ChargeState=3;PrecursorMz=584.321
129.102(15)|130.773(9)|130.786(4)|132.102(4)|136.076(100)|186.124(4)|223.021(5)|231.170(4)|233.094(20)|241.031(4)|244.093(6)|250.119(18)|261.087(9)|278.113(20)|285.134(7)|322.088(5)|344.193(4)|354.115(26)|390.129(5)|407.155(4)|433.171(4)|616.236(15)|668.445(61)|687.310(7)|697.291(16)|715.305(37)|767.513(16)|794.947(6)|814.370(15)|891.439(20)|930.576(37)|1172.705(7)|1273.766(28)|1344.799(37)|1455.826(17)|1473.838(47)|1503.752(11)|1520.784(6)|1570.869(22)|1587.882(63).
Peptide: YNEATGGKYVPRAILV
Est. probability: 99%
Backbone bonds with an ion: 9 of 15
Protein: Tubulin beta chain (TUBB, P07437)
Position in protein: 51-66
Observed mass: 1749.941 Da
Stretches of unproven order: G6-K8, P11-I14, L15-V16
Peaks accounted for:
129.102(15) ?|130.773(9) ?|130.786(4) ?|132.102(4) ?|136.076(100) imm Y|186.124(4) int GK|223.021(5) ?|231.170(4) y2|233.094(20) ?|241.031(4) ?|244.093(6) int NE|250.119(18) a2|261.087(9) b2-17|278.113(20) b2|285.134(7) ?|322.088(5) ?|344.193(4) int TGGK|354.115(26) ?|390.129(5) b3-17|407.155(4) b3|433.171(4) ?|616.236(15) ?|668.445(61) y6|687.310(7) ?|697.291(16) ?|715.305(37) ?|767.513(16) y7|794.947(6) ?|814.370(15) ?|891.439(20) ?|930.576(37) y8|1172.705(7) y11|1273.766(28) y12|1344.799(37) y13|1455.826(17) y14-18|1473.838(47) y14|1503.752(11) b14-17|1520.784(6) b14|1570.869(22) y15-17|1587.882(63) y15.

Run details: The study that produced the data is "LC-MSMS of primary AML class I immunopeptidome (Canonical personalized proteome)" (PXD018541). The sample derives from Homo sapiens. Recorded for this sample: material: leukemic blasts; clinical group: acute myeloid leukemia; extract: MHC class I peptides. Peptides analyzed as is, no protease digest. The mass spectrometer used for acquisition was Q Exactive HF.